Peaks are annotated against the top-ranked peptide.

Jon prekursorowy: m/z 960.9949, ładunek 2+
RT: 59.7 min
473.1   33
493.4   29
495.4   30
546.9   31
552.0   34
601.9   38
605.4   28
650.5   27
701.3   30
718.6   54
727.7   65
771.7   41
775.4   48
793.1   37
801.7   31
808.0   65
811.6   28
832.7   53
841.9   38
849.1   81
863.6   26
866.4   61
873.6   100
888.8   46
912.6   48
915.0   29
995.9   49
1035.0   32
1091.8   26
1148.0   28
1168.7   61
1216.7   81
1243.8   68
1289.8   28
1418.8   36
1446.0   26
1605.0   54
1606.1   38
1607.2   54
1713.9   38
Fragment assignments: 863.6 y9 | 718.6 b7 | 888.8 b9 +LG | 1418.8 b15 | 1605.0 b17 +AD | 701.3 b7-NH3 | 650.5 b14-H2O^2+ | 1289.8 a14 | 1606.1 b17 isotope
Top candidate: SMSARGQLGGLSTATADAVK (prob. 0.90)
Chemical formula: C78H137N25O29S | Intensity explained: 19% | Organism: Haloferax volcanii | Residues the ladder does not order: S1-Q7, L8-G9, G10-L11, S12-T15, A16-D17, A18-K20

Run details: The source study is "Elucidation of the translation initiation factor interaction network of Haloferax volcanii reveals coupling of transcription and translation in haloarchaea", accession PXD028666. Sample from Haloferax volcanii. Nickel-chelating Sepharose affinity eluates dialyzed, trypsin digested, C18 desalted; nanoLC on 50 cm C18 column, Orbitrap Velos Pro, data-dependent CID or HCD MS/MS; Proteome Discoverer SEQUEST search. Sample details: material: cytoplasmic extract, nickel affinity eluate; extract: His6-tag co-affinity isolation, tryptic digest. Protein digestion was performed with trypsin. Instrument: LTQ Orbitrap Velos (fragmentation by CID). Expect fragment mass errors of up to 0.5 m/z.